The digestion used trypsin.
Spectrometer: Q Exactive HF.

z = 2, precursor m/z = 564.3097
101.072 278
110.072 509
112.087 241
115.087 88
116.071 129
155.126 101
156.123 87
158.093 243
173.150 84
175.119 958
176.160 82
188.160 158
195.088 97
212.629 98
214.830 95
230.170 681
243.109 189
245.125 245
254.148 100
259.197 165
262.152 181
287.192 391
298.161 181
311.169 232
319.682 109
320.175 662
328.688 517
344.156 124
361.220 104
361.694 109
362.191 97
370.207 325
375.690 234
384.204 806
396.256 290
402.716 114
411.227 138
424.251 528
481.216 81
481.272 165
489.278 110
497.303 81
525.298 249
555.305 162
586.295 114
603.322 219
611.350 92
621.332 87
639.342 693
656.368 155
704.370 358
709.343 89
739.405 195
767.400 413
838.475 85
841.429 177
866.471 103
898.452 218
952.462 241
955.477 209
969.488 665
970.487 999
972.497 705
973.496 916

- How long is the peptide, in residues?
  It has 8 residues.

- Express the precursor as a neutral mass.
  The expression (m/z − 1.00728) × 2 evaluates to 1126.605 Da.

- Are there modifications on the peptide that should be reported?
  Yes, it bears a TMT 6/10/11-plex tag on the N-terminus.

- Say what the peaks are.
  175.119: y1, 262.152: y2, 361.220: y3, 489.278: y4, 603.322: y5, 704.370: y6, 841.429: y7, 287.192: b1, 424.251: b2, 525.298: b3, 639.342: b4, 320.175: b4++, 767.400: b5, 384.204: b5++, 866.471: b6, 158.093: y1-NH3, 245.125: y2-NH3, 586.295: y5-NH3, 621.332: b4-H2O, 311.169: b4-H2O++, 375.690: b5-NH3++, 259.197: a1, 396.256: a2, 497.303: a3, 611.350: a4, 739.405: a5, 838.475: a6, 555.305: precursor-H2O++, 243.109: internal NQ, 344.156: internal TNQ, 481.216: internal HTNQ, 101.072: imm. Q, 110.072: imm. H, 112.087: imm. R-NH3, 230.170: cleaved tag

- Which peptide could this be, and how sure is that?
  [+229.1629]-GHTNQVSR (almost certain, 99%)

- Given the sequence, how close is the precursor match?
  Against the calculated m/z of 564.3096, the error is +0.2 ppm.

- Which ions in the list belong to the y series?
  y1, y2, y3, y4, y5, y6 and y7.

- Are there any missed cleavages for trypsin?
  None present.

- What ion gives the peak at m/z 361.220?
  The annotation at m/z 361.220 is y3, which stands for the last 3 residues (VSR), charge 1+.